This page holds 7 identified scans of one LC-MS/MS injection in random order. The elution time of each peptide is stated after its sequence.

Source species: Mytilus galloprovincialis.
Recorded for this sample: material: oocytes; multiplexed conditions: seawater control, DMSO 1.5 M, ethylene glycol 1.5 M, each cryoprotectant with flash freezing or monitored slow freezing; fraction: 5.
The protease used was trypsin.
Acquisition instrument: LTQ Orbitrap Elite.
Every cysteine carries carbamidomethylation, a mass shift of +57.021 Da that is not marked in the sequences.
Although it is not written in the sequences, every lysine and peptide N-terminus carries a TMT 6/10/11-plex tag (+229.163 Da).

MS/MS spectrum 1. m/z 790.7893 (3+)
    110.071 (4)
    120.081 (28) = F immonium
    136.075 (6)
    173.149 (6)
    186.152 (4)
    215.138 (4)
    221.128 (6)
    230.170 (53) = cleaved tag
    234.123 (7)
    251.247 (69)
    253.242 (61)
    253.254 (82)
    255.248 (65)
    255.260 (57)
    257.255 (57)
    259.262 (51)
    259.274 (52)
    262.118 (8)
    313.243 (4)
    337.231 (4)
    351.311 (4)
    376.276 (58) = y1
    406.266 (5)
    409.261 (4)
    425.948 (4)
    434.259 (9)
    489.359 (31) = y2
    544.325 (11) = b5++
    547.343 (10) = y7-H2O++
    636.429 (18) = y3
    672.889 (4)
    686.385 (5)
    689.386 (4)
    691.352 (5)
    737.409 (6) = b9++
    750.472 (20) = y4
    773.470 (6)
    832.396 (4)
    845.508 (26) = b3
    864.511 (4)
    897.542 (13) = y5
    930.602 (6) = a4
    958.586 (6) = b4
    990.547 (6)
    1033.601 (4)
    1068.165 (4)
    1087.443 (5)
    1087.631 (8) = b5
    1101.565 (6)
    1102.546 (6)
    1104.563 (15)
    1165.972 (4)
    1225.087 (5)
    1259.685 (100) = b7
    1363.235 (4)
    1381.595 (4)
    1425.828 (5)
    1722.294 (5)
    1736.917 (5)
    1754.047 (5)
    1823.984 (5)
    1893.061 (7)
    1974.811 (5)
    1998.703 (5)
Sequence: KEEIEGDLTFNFIK [confident, 99%]
Retention time: 154.0 min

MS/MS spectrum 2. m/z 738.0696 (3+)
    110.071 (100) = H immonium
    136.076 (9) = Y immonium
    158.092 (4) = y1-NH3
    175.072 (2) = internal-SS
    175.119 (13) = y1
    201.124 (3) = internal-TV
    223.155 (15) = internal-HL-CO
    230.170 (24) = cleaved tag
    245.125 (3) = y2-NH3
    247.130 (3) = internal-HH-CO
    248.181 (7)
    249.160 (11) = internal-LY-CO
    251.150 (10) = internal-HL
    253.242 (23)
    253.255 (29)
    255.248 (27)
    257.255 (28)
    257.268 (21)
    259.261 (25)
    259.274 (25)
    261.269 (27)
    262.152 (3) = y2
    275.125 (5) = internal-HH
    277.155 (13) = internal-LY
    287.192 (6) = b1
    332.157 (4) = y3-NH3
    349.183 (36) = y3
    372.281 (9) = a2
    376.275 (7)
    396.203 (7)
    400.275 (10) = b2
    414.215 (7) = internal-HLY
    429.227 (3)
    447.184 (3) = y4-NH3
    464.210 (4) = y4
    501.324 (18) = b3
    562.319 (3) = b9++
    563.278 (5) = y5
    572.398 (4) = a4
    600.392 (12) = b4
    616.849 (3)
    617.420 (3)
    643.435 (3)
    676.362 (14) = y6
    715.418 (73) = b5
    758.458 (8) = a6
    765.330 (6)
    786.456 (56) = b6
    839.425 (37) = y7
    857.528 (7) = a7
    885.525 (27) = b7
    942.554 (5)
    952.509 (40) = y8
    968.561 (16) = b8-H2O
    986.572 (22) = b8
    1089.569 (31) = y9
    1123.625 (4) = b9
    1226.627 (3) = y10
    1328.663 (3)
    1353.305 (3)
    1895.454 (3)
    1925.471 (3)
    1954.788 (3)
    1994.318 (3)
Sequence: GITVDAVTHHLYIVDSSR [confident, 99%]
Retention time: 119.8 min

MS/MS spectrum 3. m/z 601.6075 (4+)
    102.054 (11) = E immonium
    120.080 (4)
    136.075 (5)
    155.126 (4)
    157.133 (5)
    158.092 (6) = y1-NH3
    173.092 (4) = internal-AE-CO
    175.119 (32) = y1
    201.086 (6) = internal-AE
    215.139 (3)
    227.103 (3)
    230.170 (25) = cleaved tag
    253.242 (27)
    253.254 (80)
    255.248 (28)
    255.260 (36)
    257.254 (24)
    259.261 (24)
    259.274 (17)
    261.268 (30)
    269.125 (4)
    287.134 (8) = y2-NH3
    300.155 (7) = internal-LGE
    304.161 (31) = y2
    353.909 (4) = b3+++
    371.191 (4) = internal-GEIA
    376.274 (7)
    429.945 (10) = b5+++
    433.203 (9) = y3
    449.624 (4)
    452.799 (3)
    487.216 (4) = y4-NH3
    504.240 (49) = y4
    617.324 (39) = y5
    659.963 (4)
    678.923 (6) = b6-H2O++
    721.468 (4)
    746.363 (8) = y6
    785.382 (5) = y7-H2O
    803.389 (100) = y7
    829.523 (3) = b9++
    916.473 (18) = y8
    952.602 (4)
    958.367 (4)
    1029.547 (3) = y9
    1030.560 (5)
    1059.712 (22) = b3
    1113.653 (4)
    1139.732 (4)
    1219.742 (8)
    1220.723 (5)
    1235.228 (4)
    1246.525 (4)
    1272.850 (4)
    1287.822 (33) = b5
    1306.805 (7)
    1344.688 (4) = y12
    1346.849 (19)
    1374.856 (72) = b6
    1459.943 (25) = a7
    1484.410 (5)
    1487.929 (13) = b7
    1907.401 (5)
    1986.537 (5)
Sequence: KKDVESLLGEIAEER [confident, 99%]
Retention time: 134.9 min

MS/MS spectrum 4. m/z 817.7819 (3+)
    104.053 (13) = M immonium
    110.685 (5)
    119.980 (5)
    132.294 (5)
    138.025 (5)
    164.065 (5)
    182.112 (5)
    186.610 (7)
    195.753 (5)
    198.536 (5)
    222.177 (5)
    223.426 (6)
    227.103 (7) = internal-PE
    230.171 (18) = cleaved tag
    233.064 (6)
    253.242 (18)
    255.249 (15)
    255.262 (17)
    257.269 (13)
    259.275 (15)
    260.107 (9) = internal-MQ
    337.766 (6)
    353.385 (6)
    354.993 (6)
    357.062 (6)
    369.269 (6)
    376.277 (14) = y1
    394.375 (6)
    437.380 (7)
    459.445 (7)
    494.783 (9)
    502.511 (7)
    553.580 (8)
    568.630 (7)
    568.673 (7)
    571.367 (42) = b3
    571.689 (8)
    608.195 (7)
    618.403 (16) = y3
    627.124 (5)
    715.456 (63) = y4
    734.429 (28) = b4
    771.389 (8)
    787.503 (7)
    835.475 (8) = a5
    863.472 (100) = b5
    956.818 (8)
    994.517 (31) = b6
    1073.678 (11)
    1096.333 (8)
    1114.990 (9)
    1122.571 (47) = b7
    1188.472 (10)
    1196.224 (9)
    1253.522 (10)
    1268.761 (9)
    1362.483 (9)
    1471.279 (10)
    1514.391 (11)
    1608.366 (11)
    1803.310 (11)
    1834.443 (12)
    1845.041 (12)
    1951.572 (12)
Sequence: LIDYEMQLLDAAMPELK [confident, 99%]
Retention time: 220.5 min

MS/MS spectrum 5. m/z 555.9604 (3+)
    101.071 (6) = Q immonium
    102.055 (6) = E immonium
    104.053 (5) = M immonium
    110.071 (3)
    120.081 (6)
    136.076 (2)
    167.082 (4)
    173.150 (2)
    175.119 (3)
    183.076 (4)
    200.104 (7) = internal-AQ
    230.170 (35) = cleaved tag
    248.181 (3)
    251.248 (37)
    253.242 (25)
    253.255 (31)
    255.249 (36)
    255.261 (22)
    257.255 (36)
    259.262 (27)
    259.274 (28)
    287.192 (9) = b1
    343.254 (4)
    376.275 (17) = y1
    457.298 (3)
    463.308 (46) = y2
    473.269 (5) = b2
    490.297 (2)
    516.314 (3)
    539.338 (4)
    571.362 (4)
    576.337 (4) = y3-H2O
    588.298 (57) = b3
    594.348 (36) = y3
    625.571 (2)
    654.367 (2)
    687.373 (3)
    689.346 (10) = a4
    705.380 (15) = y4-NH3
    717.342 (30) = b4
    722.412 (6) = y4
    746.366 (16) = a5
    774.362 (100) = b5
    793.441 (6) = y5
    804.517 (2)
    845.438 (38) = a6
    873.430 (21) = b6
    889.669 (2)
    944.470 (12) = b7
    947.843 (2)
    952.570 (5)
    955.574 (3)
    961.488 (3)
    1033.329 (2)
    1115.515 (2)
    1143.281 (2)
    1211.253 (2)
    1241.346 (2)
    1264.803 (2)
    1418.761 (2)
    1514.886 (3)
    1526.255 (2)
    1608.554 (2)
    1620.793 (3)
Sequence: GWDEGVAQMSK [confident, 99%]
Retention time: 112.2 min

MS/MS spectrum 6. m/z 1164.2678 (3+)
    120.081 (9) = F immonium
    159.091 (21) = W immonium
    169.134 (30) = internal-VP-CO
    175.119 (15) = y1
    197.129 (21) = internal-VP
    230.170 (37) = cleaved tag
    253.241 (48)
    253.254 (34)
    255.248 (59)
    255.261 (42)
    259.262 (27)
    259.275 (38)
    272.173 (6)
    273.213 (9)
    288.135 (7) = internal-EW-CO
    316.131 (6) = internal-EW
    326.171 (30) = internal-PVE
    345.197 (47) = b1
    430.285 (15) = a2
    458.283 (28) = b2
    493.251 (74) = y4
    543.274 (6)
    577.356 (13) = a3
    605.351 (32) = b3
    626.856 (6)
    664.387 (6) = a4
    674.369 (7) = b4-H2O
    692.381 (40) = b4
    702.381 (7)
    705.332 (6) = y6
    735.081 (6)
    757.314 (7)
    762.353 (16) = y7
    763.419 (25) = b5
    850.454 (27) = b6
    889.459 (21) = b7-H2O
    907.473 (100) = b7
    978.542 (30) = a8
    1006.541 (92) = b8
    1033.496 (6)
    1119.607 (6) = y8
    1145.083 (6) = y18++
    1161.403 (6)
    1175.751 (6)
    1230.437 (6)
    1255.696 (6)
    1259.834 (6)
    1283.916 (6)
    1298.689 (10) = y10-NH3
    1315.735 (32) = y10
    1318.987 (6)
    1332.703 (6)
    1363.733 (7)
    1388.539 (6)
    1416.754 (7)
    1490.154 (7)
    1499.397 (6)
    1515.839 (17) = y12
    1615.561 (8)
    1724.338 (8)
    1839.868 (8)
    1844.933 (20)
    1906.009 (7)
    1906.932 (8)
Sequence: DIFSASGVPVEWEDVDVTPVKGPDGNFR [confident, 99%]
Retention time: 170.3 min

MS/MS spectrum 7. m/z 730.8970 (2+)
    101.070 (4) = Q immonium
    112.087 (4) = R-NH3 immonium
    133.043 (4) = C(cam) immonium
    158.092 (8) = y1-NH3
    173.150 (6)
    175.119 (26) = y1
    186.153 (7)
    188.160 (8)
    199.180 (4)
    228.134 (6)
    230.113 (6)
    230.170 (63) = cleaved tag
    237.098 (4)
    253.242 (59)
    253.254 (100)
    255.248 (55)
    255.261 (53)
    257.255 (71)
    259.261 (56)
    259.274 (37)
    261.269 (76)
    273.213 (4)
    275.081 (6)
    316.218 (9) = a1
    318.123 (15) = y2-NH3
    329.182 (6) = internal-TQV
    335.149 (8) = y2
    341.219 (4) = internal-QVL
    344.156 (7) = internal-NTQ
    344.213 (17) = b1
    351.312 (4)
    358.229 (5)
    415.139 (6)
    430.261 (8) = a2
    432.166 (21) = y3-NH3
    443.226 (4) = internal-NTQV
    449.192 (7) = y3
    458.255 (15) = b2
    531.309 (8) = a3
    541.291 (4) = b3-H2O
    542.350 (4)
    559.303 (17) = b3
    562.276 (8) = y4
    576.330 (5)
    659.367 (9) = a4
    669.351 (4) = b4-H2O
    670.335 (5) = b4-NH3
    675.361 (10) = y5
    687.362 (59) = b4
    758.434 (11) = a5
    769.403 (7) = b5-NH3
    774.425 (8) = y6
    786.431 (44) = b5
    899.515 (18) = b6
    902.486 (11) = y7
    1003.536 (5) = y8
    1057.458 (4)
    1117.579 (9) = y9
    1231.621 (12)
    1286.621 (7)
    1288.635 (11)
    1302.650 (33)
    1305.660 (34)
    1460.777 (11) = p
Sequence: NNTQVLINCR [confident, 99%]
Retention time: 77.8 min